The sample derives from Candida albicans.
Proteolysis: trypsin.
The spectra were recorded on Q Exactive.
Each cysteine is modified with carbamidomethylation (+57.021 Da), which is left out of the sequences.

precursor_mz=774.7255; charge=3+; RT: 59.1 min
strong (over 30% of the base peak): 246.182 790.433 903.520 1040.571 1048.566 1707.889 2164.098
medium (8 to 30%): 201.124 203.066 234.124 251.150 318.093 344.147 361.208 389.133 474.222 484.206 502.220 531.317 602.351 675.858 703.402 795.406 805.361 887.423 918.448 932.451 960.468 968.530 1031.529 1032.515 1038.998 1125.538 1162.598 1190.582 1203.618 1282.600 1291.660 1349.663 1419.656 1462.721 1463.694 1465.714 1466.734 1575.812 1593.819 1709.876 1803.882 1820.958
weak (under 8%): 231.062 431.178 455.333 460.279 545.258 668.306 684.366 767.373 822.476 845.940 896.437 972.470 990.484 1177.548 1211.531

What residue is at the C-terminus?
That is lysine (K).

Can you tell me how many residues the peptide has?
21 residues.

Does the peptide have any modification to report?
Yes, it bears deamidation on N3.

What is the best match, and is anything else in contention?
ASN[+0.9840]DLINKDFYHLSTAAVDVK (0.95)

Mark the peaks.
246.182	y(2)
361.208	y(3)
460.279	y(4)
531.317	y(5)
602.351	y(6)
703.402	y(7)
790.433	y(8)
903.520	y(9)
1040.571	y(10)
1203.618	y(11)
675.858	y(12)++
1465.714	y(13)
1593.819	y(14)
1707.889	y(15)
1820.958	y(16)
2164.098	y(19)
389.133	b(4)
502.220	b(5)
972.470	b(9)
1282.600	b(11)
1419.656	b(12)
896.437	b(16)++
1038.998	b(19)++
1575.812	y(14)-H2O
845.940	y(15)-NH3++
484.206	b(5)-H2O
887.423	b(16)-H2O++
474.222	a(5)
201.124	int LS
203.066	int SN[+0.9840]
231.062	int N[+0.9840]D
251.150	int HL
318.093	int SN[+0.9840]D
344.147	int N[+0.9840]DL
431.178	int SN[+0.9840]DL

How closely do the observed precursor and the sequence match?
By calculation the m/z is 774.7253, which means an error of +0.3 ppm.

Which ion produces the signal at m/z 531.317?
The m/z 531.317 peak is y(5), meaning the last 5 residues (AVDVK), charge 1+.

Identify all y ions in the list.
y2, y3, y4, y5, y6, y7, y8, y9, y10, y11, y12, y13, y14, y15, y16 and y19.